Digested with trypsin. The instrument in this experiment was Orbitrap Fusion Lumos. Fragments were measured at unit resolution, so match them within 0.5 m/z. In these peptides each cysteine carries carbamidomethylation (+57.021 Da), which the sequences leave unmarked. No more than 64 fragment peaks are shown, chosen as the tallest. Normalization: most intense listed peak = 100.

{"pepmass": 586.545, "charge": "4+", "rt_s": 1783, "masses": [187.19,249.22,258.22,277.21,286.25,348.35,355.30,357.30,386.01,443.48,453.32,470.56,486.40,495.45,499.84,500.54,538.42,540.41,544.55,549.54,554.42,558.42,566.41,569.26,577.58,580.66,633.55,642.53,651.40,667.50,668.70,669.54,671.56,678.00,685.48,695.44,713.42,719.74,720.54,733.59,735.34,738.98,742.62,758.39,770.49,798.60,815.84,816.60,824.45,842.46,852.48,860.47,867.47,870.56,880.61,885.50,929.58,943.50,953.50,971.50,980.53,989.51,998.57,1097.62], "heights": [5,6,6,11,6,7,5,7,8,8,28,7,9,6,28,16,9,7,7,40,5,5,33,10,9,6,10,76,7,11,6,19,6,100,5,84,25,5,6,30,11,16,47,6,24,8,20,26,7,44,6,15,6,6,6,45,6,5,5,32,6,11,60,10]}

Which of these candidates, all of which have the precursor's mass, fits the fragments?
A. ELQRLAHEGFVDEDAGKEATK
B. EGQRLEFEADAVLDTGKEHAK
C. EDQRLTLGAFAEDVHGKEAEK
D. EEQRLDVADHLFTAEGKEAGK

B = EGQRLEFEADAVLDTGKEHAK. Tally of matched b and y ions: 6 for A, 24 for B, 7 for C and 4 for D.

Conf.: firm
Explained peaks:
b(2)	187.19
y(3)	355.30
b(6)++	357.30
y(8)++	443.48
b(4)-H2O	453.32
y(9)++	499.84
y(10)-H2O++	540.41
y(10)++	549.54
b(5)-H2O	566.41
y(12)-H2O++	633.55
y(12)++	642.53
y(6)-H2O	651.40
y(6) or y(13)-NH3++	669.54
y(13)++	678.00
b(6)-H2O	695.44
b(6)	713.42
y(20)+++	738.98
y(14)++	742.62
y(7)	770.49
y(15)++	815.84
b(7)-H2O	842.46
b(7)	860.47
y(8)-H2O	867.47
y(16)++	880.61
y(8)	885.50
b(8)-H2O	971.50
y(9)-H2O	980.53
b(8)	989.51
y(9)	998.57
y(10)	1097.62